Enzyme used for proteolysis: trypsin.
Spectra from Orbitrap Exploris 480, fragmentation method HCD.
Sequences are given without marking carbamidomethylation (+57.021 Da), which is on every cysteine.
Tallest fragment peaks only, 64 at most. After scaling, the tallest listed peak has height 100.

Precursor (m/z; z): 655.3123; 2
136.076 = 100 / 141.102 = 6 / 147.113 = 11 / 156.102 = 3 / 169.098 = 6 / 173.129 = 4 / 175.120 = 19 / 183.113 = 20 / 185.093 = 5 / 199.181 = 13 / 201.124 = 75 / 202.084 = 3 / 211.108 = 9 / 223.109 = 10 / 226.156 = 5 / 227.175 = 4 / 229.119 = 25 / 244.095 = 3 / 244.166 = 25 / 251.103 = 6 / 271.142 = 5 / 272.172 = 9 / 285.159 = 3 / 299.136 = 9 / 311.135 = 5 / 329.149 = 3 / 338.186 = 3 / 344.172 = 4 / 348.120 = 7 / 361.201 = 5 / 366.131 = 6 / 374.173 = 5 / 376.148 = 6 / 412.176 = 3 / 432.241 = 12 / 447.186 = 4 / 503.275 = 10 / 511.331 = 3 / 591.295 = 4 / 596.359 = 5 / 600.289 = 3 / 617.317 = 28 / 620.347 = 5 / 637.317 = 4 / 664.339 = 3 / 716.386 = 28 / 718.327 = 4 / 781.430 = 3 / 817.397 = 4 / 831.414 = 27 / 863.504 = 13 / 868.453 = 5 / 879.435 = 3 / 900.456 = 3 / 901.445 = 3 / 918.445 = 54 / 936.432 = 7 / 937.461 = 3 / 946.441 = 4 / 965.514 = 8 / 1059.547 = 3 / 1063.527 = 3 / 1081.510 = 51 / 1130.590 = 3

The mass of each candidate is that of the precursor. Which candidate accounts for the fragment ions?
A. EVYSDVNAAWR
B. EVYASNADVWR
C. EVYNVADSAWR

Best fit: A
b and y ions with a match: 10 for A, 5 for B and 6 for C.

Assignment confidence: 99%
Assigned peaks: imm(Y) 136.076, y(1)+ 175.120, a(2)+ 201.124, b(2)-H2O+ 211.108, YS-CO internal 223.109, b(2)+ 229.119, YS internal 251.103, VNA internal 285.159, DVN internal 329.149, y(2)-NH3+ 344.172, YSD-H2O internal 348.120, y(2)+ 361.201, YSD internal 366.131, b(3)-H2O+ 374.173, y(3)+ 432.241, y(4)+ 503.275, y(5)-NH3+ 600.289, y(5)+ 617.317, y(6)+ 716.386, y(7)+ 831.414, y(8)+ 918.445, y(9)+ 1081.510